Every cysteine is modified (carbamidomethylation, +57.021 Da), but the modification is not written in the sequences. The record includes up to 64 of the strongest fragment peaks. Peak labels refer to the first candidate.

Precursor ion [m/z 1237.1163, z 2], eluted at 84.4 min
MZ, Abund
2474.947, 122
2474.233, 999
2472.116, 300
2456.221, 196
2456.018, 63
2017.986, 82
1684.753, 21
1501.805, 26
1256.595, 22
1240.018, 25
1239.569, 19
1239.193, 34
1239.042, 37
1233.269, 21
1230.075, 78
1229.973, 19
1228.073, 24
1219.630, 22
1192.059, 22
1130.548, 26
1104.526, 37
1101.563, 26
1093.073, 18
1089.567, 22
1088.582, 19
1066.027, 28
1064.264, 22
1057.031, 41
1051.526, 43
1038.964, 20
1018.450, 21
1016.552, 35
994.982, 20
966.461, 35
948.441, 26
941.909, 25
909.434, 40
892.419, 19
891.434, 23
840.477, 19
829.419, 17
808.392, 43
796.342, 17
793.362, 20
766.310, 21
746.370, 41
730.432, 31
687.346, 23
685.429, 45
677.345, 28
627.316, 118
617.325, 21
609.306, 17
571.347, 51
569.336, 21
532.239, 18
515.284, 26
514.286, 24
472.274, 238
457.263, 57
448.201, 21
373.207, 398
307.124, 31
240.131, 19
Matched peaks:
* 373.207 = y3
* 457.263 = b4
* 472.274 = y4
* 514.286 = b5
* 571.347 = y5
* 627.316 = b6-H2O
* 808.392 = b7
* 891.434 = b8-H2O
* 909.434 = b8
* 948.441 = b9-H2O
* 966.461 = b9
* 1016.552 = y9
* 1057.031 = y19-NH3²⁺
Top hit: TIEIGMYTGYNTLNM(+15.99)ALVVPEK
Assignment confidence: good
Other possibilities: nothing close
Elemental formula: C110H177N25O35S2
Theoretical neutral mass: 2472.2280 Da
Precursor mass error: -4.0 ppm
Share of listed intensity explained: 28%
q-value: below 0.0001
Observed mass: 2472.218 Da
Order taken from the database: T1-I4, M6-Y7, Y10-L13, N14-L17, P20-K22

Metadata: Digestion protease: trypsin. The instrument was timsTOF Pro.